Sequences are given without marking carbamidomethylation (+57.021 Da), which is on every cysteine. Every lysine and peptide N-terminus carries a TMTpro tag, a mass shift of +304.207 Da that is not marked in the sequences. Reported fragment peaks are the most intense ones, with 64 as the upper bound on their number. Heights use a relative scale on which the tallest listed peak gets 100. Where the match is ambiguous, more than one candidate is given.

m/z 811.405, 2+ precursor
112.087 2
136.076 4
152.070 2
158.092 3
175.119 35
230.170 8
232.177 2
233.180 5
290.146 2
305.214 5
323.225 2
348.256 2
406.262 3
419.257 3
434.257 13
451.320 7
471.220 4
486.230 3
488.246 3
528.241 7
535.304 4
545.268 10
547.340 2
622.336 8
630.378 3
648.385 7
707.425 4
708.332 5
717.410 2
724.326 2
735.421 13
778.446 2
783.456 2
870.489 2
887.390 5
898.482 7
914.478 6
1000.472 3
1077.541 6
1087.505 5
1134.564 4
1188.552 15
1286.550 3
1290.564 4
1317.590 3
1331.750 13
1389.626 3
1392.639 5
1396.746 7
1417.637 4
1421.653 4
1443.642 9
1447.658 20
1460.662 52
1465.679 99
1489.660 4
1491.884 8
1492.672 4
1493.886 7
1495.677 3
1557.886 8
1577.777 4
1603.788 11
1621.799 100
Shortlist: unknown
Neutral mass: 1620.795 Da

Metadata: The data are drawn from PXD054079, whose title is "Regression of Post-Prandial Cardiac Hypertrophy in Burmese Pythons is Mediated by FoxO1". The sample was prepared from Python bivittatus. Conditions of this sample: material: heart ventricle tissue; mixed: pooled feeding timepoints (TMT multiplex). The enzyme used for digestion was trypsin. Instrument | Q Exactive HF-X. These are deconvoluted peaks, so an ion of higher charge, the precursor included, can appear at its 1+ m/z.